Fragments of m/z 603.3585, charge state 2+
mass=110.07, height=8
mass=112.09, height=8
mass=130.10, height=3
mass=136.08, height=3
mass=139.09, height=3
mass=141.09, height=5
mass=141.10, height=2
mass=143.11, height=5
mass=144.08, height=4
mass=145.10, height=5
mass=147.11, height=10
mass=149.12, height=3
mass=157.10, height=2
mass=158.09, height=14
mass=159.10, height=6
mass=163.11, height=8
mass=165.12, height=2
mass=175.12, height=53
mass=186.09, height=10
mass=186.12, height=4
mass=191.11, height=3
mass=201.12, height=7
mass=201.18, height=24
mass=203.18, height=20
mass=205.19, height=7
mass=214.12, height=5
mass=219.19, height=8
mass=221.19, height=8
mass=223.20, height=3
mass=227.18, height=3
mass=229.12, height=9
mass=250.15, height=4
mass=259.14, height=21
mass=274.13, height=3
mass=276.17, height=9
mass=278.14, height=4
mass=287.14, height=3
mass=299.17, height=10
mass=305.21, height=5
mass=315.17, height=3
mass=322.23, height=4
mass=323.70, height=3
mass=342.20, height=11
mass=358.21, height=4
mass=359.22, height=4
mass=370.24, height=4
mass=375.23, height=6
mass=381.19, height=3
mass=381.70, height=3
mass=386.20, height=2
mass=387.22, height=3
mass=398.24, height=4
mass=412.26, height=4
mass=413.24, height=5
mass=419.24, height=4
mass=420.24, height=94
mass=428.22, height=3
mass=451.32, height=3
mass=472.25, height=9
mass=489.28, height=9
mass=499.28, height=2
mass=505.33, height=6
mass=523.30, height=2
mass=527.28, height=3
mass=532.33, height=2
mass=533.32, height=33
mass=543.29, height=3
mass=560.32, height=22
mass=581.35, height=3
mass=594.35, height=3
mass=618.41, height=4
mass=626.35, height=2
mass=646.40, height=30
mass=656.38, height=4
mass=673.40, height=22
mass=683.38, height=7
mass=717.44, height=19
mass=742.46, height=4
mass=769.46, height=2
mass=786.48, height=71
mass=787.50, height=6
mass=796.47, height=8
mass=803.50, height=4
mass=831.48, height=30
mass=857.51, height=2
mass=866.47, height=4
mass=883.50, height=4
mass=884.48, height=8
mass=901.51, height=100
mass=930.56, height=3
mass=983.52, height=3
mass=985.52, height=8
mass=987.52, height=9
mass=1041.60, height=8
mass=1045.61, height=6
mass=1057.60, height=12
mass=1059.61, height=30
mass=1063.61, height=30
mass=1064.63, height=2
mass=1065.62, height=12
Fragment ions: y1 +R = 175.12, y2 +T = 276.17, y3 +V = 375.23, y4 +N = 489.28, y5 +A = 560.32, y6 +L = 673.40, y7 +I = 786.48, b1 +[iTRAQ8plex]-D = 420.24, b2 +I = 533.32, b3 +L = 646.40, b4 +A = 717.44, b5 +N = 831.48, b6 +V = 930.56, y1-17 = 158.09, y2-17 = 259.14, y3-17 = 358.21, y4-17 = 472.25, y5-17 = 543.29, y6-17 = 656.38, y7-17 = 769.46, a2 = 505.33, a3 = 618.41, a5 = 803.50, prec-18^2 = 594.35, int(AN) = 186.09, int(NV-28) = 186.12, int(VT) = 201.12, int(NV) = 214.12, int(IL) = 227.18, int(LAN) = 299.17, int(ANVT) = 386.20, int(LANV) = 398.24, int(ILAN) = 412.26, imm(R-17) = 112.09
Hits:
1. [iTRAQ8plex]-DILANVTR, probability 0.99
Modifications: an iTRAQ 8-plex tag on the N-terminus | Calculated monoisotopic mass: 1204.7082 Da | Precursor error: -4.8 ppm | Matched intensity: 52% | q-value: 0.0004 | Observed mass: 1204.702 Da

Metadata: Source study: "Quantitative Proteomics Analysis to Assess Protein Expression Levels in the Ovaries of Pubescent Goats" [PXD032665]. Sample origin: Capra hircus. The digest was prepared with trypsin. The instrument in this experiment was Q Exactive HF.